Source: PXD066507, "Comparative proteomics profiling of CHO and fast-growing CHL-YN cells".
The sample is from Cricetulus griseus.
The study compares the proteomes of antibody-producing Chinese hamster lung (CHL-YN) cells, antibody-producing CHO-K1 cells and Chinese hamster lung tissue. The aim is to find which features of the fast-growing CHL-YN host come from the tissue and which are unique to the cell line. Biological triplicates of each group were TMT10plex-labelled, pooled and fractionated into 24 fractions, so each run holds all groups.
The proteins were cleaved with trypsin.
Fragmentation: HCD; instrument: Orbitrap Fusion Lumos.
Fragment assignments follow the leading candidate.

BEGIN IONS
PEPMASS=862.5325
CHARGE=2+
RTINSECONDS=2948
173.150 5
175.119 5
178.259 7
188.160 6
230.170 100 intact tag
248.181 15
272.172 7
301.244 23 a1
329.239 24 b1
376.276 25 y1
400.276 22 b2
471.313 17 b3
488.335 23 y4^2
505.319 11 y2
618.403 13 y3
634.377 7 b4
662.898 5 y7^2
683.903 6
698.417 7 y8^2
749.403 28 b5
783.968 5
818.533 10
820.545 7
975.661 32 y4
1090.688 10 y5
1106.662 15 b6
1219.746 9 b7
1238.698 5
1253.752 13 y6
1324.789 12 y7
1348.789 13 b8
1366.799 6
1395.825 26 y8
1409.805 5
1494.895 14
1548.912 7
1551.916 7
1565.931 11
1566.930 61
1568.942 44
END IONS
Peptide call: (+229.16)-VAAYDK(+229.16)LEK(+229.16)
Reliability: 0.99
Chemical formula: C71[13C]12H137N14[15N]3O21; Calculated mass: 1723.0489 Da; Precursor mass error: +0.9 ppm; Bond coverage: 8 of 8; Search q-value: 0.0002; Order taken from the database: none